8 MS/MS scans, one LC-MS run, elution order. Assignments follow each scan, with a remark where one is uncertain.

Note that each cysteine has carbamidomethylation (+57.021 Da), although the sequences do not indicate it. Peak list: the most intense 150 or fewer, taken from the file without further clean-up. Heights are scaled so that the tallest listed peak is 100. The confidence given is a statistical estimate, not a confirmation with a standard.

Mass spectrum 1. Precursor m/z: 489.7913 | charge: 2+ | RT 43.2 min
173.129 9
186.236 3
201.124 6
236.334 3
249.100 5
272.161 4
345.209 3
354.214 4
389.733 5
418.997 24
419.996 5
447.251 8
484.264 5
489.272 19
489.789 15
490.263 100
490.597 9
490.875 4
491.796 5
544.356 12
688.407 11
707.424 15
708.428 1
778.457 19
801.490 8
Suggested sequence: SLAYGALRK
Reliability: probable
Peaks accounted for: y(5) (544.356); y(6) +Y (707.424); y(6)(2+) (354.214); y(7) +A (778.457); y(7)(2+) (389.733); b(2) +SL (201.124); b(3) +A (272.161); a(2) (173.129); precursor(2+) (489.789); y(6) isotope (708.428)

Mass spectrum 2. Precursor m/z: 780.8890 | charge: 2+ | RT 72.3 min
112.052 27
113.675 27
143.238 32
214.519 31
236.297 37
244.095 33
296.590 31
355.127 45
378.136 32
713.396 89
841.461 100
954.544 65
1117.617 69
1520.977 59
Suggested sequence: ENEAYLQGQLGNPK
Reliability: probable
Peaks accounted for: y(7) (713.396); y(8) +Q (841.461); y(9) +L (954.544); y(10) +Y (1117.617); b(2) +EN (244.095); b(3)-H2O (355.127)

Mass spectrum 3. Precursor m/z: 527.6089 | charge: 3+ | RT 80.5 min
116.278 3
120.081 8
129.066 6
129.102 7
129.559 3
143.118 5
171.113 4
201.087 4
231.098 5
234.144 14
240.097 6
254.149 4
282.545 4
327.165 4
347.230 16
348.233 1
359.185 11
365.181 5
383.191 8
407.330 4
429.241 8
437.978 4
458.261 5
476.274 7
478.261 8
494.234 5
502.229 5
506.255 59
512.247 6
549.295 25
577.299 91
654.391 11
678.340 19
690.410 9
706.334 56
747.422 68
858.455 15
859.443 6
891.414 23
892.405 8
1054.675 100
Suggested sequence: RMAFAEQGITELSK
Reliability: confident
Peaks accounted for: y(2) +SK (234.144); y(3) +L (347.230); y(4) +E (476.274); y(6) +IT (690.410); y(7) +G (747.422); b(3) +RMA (359.185); b(4) +F (506.255); b(5) +A (577.299); b(6) +E (706.334); b(8) +QG (891.414); y(1)-H2O (129.102); y(4)-H2O (458.261); y(8)-NH3 (858.455); y(8)-H2O(2+) (429.241); b(9)-NH3(2+) (494.234); a(4) (478.261); a(5) (549.295); a(6) (678.340); internal-GI-CO (143.118); internal-GI (171.113); internal-AE (201.087); internal-TE (231.098); F immonium (120.081); y(3) isotope (348.233)

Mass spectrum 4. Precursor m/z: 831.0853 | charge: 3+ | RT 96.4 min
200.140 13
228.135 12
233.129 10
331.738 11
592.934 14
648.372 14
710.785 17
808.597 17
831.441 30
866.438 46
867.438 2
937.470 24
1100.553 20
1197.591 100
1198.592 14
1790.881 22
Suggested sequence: GHIINIGSTAGSWPYAGGNVYGATK
Reliability: possible
Peaks accounted for: y(9) (866.438); y(10) +A (937.470); y(11) +Y (1100.553); y(12) +P (1197.591); b(6) (648.372); internal-IN-CO (200.140); internal-IN (228.135); y(9) isotope (867.438); y(12) isotope (1198.592)

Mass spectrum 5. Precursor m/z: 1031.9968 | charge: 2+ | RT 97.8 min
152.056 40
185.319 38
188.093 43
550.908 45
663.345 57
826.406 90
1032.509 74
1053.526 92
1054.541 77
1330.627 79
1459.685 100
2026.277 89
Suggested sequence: AFSADIQNYNLYSSNTVR
Reliability: possible
Peaks accounted for: y(6) (663.345); y(7) +Y (826.406); y(9) +NL (1053.526); y(11) +NY (1330.627)

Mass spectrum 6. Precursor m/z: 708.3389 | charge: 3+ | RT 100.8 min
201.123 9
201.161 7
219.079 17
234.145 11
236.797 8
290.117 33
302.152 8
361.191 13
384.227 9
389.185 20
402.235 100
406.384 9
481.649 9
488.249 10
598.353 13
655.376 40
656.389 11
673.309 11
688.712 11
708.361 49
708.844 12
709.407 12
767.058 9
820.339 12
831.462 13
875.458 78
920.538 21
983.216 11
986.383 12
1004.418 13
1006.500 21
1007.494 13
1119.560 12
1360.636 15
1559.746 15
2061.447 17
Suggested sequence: SMAVVGCDPSIMGYGPVPASK
Reliability: confident
Peaks accounted for: y(2) +SK (234.145); y(4) +PA (402.235); y(6) +PV (598.353); y(7) +G (655.376); y(9) +GY (875.458); y(10) +M (1006.500); b(2) +SM (219.079); b(3) +A (290.117); b(4) +V (389.185); b(5) +V (488.249); b(8) +GCD (820.339); b(10) +PS (1004.418); y(4)-H2O (384.227); a(4) (361.191); internal-SI (201.123); internal-MAV (302.152)

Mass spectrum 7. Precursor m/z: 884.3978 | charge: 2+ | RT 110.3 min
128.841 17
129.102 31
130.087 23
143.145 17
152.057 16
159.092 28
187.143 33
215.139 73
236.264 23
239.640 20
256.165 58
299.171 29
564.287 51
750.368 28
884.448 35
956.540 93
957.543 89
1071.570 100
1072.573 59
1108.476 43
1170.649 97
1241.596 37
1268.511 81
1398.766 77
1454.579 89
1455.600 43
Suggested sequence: TLVWCDNEWGFANR
Reliability: probable
Peaks accounted for: y(5) (564.287); y(6) +W (750.368); y(9) +DNE (1108.476); y(10) +C (1268.511); y(11) +W (1454.579); b(2) +TL (215.139); a(2) (187.143); W immonium (159.092)

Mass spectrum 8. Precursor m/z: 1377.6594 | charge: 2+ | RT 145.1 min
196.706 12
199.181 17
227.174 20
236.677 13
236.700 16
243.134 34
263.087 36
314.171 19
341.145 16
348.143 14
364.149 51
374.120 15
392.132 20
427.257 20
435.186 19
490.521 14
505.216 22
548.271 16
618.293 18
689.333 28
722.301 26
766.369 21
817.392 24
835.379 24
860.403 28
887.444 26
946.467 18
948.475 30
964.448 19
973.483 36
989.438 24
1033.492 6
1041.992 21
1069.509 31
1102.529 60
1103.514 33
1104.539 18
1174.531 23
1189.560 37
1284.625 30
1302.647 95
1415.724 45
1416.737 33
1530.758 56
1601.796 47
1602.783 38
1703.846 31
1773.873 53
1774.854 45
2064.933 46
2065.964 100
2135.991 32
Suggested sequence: IKASDESELESLLDATAYEALLEDE
Reliability: confident
Peaks accounted for: y(2) +DE (263.087); y(3) +E (392.132); y(4) +L (505.216); y(5) +L (618.293); y(6) +A (689.333); b(8) (860.403); b(9) +L (973.483); b(10) +E (1102.529); b(11) +S (1189.560); b(12) +L (1302.647); b(13) +L (1415.724); b(14) +D (1530.758); b(15) +A (1601.796); b(17) +TA (1773.873); b(17)(2+) (887.444); b(19) +YE (2065.964); b(19)(2+) (1033.492); y(3)-H2O (374.120); b(12)-H2O (1284.625); internal-LL-CO (199.181); internal-LL (227.174); internal-EL (243.134); internal-EAL (314.171); internal-AYE (364.149); internal-EALL (427.257); internal-AYEA (435.186); b(13) isotope (1416.737)

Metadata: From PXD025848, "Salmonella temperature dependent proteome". In terms of species, the sample is from Salmonella enterica subsp. enterica serovar Typhimurium str. 14028S. Late-log cells lysed in 9.3 M urea; DTT reduction, iodoacetamide alkylation, LysC/trypsin digestion; nano-LC on PepMap C18 (50 cm, 180 min gradient) with Q Exactive Plus, data-dependent MS/MS, label-free quantification. Cleaved with trypsin.